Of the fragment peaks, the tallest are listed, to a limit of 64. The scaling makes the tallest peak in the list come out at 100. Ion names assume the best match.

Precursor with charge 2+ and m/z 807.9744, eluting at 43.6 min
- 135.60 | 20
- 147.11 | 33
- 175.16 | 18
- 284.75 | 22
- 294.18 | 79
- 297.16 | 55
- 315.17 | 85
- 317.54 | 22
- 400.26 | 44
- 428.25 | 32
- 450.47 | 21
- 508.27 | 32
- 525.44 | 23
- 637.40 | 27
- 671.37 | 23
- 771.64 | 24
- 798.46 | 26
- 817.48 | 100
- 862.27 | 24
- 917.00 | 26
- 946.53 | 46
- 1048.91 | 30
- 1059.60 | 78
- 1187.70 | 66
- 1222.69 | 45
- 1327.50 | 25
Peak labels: [(147.11, "y(1)"), (294.18, "y(2)"), (508.27, "y(4)"), (817.48, "y(7)"), (946.53, "y(8)"), (1059.60, "y(9)"), (1187.70, "y(10)"), (315.17, "b(3)"), (428.25, "b(4)"), (798.46, "b(7)"), (1222.69, "b(11)"), (297.16, "b(3)-H2O"), (400.26, "a(4)"), (671.37, "int(PIVDVF)")]
Potential peptides:
* ISNIKIEPIVDVFK (0.99)
Modifications: none; Mass error: -3.1 ppm; Bond coverage: 9 of 13; Protein match: Chain length determinant protein (Fjoh_1029, A5FL56)

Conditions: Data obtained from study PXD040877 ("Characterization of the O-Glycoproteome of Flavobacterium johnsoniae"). The origin of the sample is Flavobacterium johnsoniae UW101. Conditions of this sample: strain: UW101; extract: SDS-PAGE gel bands, trypsin digest. The digesting enzyme was trypsin. The mass spectrometer used for acquisition was Orbitrap Fusion Lumos.